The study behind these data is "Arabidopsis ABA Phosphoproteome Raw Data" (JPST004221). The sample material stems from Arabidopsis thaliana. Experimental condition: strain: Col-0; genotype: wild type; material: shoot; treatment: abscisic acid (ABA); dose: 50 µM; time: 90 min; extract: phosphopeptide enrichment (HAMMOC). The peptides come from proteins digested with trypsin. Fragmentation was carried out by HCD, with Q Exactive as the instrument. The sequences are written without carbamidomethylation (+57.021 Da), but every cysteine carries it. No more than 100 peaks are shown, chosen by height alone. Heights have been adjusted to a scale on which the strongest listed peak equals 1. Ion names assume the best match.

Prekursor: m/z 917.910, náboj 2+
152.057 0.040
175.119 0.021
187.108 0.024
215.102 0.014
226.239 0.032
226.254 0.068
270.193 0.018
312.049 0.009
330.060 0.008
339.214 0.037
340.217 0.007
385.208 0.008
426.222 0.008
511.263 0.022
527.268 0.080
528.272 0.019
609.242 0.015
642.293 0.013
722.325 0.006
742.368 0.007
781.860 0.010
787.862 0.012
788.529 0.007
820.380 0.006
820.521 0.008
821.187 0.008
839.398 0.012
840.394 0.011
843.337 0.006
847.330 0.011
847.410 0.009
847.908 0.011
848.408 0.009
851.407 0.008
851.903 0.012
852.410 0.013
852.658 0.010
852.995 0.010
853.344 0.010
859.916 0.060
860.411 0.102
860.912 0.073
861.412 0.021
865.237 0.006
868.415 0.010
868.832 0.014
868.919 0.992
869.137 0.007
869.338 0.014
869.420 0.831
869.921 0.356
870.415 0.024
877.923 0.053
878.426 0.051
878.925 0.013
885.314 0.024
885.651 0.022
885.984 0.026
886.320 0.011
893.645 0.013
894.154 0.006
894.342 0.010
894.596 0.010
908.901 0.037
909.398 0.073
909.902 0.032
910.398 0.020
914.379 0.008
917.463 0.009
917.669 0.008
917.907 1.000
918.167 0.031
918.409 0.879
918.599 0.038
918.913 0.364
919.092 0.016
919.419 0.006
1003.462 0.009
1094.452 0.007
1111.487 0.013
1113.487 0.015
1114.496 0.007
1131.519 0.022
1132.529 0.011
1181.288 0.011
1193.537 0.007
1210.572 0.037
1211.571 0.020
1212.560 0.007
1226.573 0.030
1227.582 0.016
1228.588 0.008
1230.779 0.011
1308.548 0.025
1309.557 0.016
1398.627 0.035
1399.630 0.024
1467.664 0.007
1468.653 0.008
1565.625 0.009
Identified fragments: 175.119 (y1 +R), 426.222 (y3 +HN), 527.268 (y4 +T), 642.293 (y5 +D), 1113.487 (y9), 1226.573 (y10 +I), 1398.627 (y12 +GD), 1565.625 (y13 +S(ph)), 270.193 (b2 +RL), 609.242 (b5 +S(ph)GD), 722.325 (b6 +I), 1094.452 (b9 +NEE), 1308.548 (b11 +VD), 1467.664 (y13-H3PO4), 339.214 (b3-H3PO4), 511.263 (b5-H3PO4), 1210.572 (b11-H3PO4), 781.860 (b14-H3PO4²⁺), 868.919 (p-H3PO4²⁺), 908.901 (p-H2O²⁺), 909.398 (p-NH3²⁺), 917.907 (p²⁺), 187.108 (internal VD-CO), 215.102 (internal VD), 340.217 (b3-H3PO4 M+1), 528.272 (y4 M+1), 869.420 (p-H3PO4²⁺ M+1), 869.921 (p-H3PO4²⁺ M+2), 870.415 (p-H3PO4²⁺ M+3), 909.902 (p-NH3²⁺ M+1), 910.398 (p-NH3²⁺ M+2), 918.409 (p²⁺ M+1), 918.913 (p²⁺ M+2), 919.419 (p²⁺ M+3), 1114.496 (y9 M+1), 1211.571 (b11-H3PO4 M+1), 1227.582 (y10 M+1), 1228.588 (y10 M+2), 1309.557 (b11 M+1), 1399.630 (y12 M+1)
Rank 1: RLS(ph)GDINEEVDTHNR (99%)
Monoisotopic mass: 1833.8007 Da
Bonds covered: 9 of 14
Neutral mass: 1833.805 Da
Order not fixed by the main ion series: R1-L2, G4-D5, N7-E9, H13-N14